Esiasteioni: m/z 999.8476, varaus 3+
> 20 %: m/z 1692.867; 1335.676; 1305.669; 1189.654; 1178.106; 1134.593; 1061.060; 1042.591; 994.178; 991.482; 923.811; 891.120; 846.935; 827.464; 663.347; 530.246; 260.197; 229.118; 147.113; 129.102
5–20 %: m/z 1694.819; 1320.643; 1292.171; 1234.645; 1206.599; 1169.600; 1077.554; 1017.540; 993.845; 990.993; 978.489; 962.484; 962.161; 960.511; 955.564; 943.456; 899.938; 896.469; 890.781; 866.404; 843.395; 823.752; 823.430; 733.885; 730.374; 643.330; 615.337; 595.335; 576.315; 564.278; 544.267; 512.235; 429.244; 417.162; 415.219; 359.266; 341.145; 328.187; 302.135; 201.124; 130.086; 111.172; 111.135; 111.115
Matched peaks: 147.113 = y1; 260.197 = y2; 359.266 = y3; 827.464 = y8; 955.564 = y9; 1042.591 = y10; 1189.654 = y11; 595.335 = y11^2+; 733.885 = y13^2+; 1692.867 = y15; 846.935 = y15^2+; 896.469 = y16^2+; 960.511 = y17^2+; 1017.540 = y18^2+; 1061.060 = y19^2+; 1134.593 = y20^2+; 1178.106 = y21^2+; 1234.645 = y22^2+; 1292.171 = y23^2+; 1335.676 = y24^2+; 890.781 = y24^3+; 923.811 = y25^3+; 229.118 = b2; 328.187 = b3; 415.219 = b4; 530.246 = b5; 643.330 = b6; 1206.599 = b11; 1305.669 = b12; 129.102 = y1-H2O; 130.086 = y1-NH3; 1169.600 = y21-NH3^2+; 512.235 = b5-H2O; 201.124 = a2; 615.337 = a6; 993.845 = parent-H2O^3+; 994.178 = parent-NH3^3+; 302.135 = internal-DVS; 341.145 = internal-PEN; 417.162 = internal-DVSD; 429.244 = internal-SNKV; 891.120 = y24^3+ 13C
Peptide: IDVSDISFSNKVPENYFSKPNGAEVLK
Assignment confidence: very strong, 99%
Calculated mass: 2996.5131 Da
Share of listed intensity explained: 78%
Residues whose order the peaks leave open: I1-D2, P13-E14, N15-Y16, P20-E24

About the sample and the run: The study's record names Cellulophaga lytica and Pseudosulfitobacter pseudonitzschiae. Recorded for this sample: material: cells from agar colonies; medium: RMAR agar (1.2% agar). Digested with trypsin. The mass spectrometer used was Orbitrap Exploris 480, with HCD as the fragmentation method.